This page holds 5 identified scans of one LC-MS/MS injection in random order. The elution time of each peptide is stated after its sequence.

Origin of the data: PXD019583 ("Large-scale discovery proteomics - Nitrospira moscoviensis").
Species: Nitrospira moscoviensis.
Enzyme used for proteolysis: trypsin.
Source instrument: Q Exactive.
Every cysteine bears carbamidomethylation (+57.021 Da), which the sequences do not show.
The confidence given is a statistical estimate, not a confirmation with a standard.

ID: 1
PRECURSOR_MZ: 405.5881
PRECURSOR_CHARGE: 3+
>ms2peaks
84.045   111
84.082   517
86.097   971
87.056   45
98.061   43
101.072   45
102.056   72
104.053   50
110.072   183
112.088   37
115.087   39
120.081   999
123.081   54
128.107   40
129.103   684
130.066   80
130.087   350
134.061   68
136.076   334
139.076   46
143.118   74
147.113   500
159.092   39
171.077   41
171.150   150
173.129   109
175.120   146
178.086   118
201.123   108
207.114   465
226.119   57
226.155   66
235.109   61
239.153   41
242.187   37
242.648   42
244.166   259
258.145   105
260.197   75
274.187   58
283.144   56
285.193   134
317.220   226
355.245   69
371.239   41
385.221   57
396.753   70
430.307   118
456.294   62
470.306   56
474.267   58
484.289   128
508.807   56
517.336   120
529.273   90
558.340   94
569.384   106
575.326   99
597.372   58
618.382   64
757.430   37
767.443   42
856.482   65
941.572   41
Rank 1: VVRELTSLGLK
Estimated probability: 0.99
Fragment ions: 86.097 (Imm-L/I), 129.103 (y1-H2O), 84.082 (Imm-K-NH3), 147.113 (y1), 130.087 (y1-NH3), 317.220 (y3), 171.150 (a2), 484.289 (b4), 517.336 (y5), 430.307 (y4), 84.045 (Imm-E-H2O), 258.145 (SLG internal), 558.340 (y10^2), 260.197 (y2), 102.056 (Imm-E), 355.245 (b3), 618.382 (y6), 456.294 (a4), 597.372 (b5), 385.221 (VRE internal), 508.807 (y9^2), 242.648 (b4^2), 767.443 (b7-H2O), 112.088 (Imm-R-NH3), 242.187 (y2-H2O)
RT (min): 19.3

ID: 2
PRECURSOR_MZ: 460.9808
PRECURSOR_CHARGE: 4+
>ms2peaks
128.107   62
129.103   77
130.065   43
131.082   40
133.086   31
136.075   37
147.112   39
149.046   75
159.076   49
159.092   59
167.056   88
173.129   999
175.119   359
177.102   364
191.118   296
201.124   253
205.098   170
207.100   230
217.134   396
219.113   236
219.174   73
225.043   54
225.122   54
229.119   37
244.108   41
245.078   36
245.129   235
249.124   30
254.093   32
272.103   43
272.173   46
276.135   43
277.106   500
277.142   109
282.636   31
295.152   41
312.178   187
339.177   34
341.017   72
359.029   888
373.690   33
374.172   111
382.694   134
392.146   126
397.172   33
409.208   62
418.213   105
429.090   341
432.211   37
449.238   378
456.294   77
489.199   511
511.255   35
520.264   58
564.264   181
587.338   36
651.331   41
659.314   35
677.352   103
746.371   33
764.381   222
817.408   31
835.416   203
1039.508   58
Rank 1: SLPFEDLGFASLDHHR
Estimated probability: 0.99
Fragment ions: 173.129 (a2), 489.199 (PFED internal), 449.238 (y3), 175.119 (y1), 201.124 (b2), 764.381 (y6), 835.416 (y7), 312.178 (y2), 564.264 (y4), 382.694 (y6^2), 392.146 (FED internal), 374.172 (PFE internal), 418.213 (y7^2), 677.352 (y5), 409.208 (y7-H2O^2), 1039.508 (y9), 225.122 (y3^2), 276.135 (GFA internal), 295.152 (y2-NH3), 432.211 (y3-NH3), 511.255 (y9-H2O^2), 339.177 (y5^2), 746.371 (y6-H2O), 373.690 (y6-H2O^2), 282.636 (y4^2), 817.408 (y7-H2O)
RT (min): 30.2

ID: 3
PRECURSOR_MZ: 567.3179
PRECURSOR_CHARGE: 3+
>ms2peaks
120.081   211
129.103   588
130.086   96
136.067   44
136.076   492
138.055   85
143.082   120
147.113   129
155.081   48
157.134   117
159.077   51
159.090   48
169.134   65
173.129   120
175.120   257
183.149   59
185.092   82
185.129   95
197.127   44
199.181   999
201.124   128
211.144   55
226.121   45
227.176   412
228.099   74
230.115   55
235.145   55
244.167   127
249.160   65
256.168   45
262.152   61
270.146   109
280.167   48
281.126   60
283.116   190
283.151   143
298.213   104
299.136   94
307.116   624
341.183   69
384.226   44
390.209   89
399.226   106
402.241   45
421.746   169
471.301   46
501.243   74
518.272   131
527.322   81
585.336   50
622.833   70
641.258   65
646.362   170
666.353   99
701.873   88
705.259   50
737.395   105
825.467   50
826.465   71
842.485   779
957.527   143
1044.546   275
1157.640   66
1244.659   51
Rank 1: ILAASSLSDPVKQQSR
Estimated probability: 0.99
Fragment ions: 199.181 (a2), 842.485 (y7), 227.176 (b2), 1044.546 (y9), 175.120 (y1), 646.362 (y5), 421.746 (y7^2), 957.527 (y8), 518.272 (y4), 201.124 (SL internal), 143.082 (AA internal), 173.129 (SL-CO internal), 157.134 (LA-CO internal), 737.395 (y14^2), 298.213 (b3), 666.353 (y12^2), 185.129 (LA internal), 390.209 (y3), 701.873 (y13^2), 501.243 (y4-NH3), 622.833 (y11^2), 1157.640 (y10), 169.134 (PV-CO internal), 262.152 (y2), 230.115 (AAS internal), 1244.659 (y11), 159.077 (AS internal), 825.467 (y7-NH3), 256.168 (LAA internal), 197.127 (PV internal)
RT (min): 17.4

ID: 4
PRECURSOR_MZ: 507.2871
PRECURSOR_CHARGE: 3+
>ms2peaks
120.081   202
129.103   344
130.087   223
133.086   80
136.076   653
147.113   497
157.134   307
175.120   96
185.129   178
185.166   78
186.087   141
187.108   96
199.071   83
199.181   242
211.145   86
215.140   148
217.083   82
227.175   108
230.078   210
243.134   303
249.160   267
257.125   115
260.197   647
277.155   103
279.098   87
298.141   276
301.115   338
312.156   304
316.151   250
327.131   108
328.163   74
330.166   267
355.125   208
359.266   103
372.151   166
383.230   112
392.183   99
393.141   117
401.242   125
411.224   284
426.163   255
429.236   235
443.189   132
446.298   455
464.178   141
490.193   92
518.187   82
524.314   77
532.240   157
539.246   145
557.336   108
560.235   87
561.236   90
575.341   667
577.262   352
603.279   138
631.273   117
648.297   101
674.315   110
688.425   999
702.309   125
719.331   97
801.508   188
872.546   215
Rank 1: LYDNAAAIIESVIK
Estimated probability: 0.99
Fragment ions: 688.425 (y6), 575.341 (y5), 136.076 (Imm-Y), 260.197 (y2), 147.113 (y1), 446.298 (y4), 577.262 (b5), 129.103 (y1-H2O), 301.115 (DNA internal), 157.134 (AI-CO internal), 312.156 (IES-H2O internal), 243.134 (IE internal), 298.141 (ESV-H2O internal), 330.166 (IES internal), 249.160 (a2), 316.151 (ESV internal), 199.181 (II-CO internal), 429.236 (IESV internal), 130.087 (y1-NH3), 872.546 (y8), 230.078 (DN internal), 801.508 (y7), 185.129 (AI internal), 372.151 (DNAA internal), 215.140 (y4-NH3^2), 186.087 (NA internal), 464.178 (YDNA internal), 702.309 (b7-NH3), 393.141 (YDN internal), 631.273 (b6-NH3), 257.125 (NAA internal), 227.175 (II internal), 557.336 (y5-H2O), 277.155 (b2), 359.266 (y3), 648.297 (b6), 392.183 (b3), 719.331 (b7), 187.108 (SV internal), 279.098 (YD internal), 560.235 (b5-NH3), 199.071 (ES-H2O internal), 217.083 (ES internal), 328.163 (NAAA internal)
RT (min): 38.4

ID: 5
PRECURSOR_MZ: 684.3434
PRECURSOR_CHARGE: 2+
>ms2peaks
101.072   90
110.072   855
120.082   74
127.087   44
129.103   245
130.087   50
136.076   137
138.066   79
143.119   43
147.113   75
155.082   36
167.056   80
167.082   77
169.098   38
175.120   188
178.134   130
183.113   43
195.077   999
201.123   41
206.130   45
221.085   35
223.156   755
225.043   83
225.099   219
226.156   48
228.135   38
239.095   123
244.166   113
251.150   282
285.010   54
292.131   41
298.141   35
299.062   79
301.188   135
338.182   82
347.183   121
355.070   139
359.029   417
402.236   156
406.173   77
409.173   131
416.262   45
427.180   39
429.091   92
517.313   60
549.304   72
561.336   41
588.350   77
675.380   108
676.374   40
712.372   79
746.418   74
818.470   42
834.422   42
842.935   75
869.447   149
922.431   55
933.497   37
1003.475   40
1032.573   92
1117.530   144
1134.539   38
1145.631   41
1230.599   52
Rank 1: HINYQYFTGPK
Estimated probability: 0.99
Fragment ions: 110.072 (Imm-H), 223.156 (a2), 251.150 (b2), 129.103 (y1-H2O), 402.236 (y4), 1117.530 (y9), 136.076 (Imm-Y), 301.188 (y3), 347.183 (b3-H2O), 244.166 (y2), 101.072 (Imm-Q), 712.372 (y6), 406.173 (NYQ internal), 147.113 (y1), 120.082 (Imm-F), 549.304 (y5), 130.087 (y1-NH3), 226.156 (y2-H2O)
RT (min): 19.0